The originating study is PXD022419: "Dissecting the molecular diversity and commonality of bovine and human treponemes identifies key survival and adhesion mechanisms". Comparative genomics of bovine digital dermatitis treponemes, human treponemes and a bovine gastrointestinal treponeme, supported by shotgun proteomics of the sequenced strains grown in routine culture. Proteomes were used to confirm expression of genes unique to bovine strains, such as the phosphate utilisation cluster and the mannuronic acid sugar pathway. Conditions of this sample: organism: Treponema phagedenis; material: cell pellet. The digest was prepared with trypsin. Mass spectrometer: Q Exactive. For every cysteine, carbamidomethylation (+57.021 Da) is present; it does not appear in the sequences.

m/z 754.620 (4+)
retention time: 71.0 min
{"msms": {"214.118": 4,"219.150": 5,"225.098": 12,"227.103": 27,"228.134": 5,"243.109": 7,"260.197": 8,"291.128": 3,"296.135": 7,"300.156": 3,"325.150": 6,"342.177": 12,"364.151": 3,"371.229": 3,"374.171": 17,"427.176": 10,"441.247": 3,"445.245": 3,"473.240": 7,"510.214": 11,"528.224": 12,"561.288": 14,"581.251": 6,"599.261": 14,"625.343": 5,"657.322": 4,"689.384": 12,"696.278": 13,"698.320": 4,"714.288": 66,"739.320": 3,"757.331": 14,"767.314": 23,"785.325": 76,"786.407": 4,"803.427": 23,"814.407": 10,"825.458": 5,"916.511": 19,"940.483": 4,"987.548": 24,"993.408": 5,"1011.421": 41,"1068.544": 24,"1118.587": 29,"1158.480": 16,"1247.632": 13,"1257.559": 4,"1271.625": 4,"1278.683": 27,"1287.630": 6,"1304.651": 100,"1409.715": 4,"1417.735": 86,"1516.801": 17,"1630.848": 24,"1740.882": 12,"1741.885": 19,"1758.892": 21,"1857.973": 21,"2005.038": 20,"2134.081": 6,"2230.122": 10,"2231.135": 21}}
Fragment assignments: 260.197 (y2) | 561.288 (y5) | 689.384 (y6) | 803.427 (y7) | 916.511 (y8) | 987.548 (y9) | 1118.587 (y10) | 1247.632 (y11) | 1304.651 (y12) | 1417.735 (y13) | 1516.801 (y14) | 1630.848 (y15) | 1758.892 (y16) | 1857.973 (y17) | 2005.038 (y18) | 2134.081 (y19) | 2231.135 (y20) | 225.098 (b2) | 296.135 (b3) | 427.176 (b4) | 528.224 (b5) | 599.261 (b6) | 714.288 (b7) | 785.325 (b8) | 1011.421 (b10) | 1158.480 (b11) | 1257.559 (b12) | 371.229 (y3-18) | 786.407 (y7-17) | 1287.630 (y12-17) | 1740.882 (y16-18) | 1741.885 (y16-17) | 510.214 (b5-18) | 581.251 (b6-18) | 291.128 (b6-18(2+)) | 696.278 (b7-18) | 767.314 (b8-18) | 993.408 (b10-18) | 757.331 (a8) | 214.118 (int. NV) | 227.103 (int. PE) | 228.134 (int. VQ) | 243.109 (int. QN) | 300.156 (int. LGE) | 342.177 (int. VQN) | 374.171 (int. PEF) | 441.247 (int. VQNV) | 473.240 (int. PEFV)
Candidate: HSAMTADAPEFVQNVLGEMALNKGDELK
Assignment confidence: 99%
PTMs: none | Elemental formula: C129H207N35O44S2 | Monoisotopic mass: 3014.4478 Da | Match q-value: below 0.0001 | Stretches of unproven order: H1-S2, G24-E26, L27-K28
Probably mixed in: HSDNKIDFQEFMIMPLGADSIHEAIR [z=4] - 625.343 (y5) | 825.458 (y7) | 940.483 (y8) | 1068.544 (y10) | 1278.683 (y12) | 1409.715 (y13)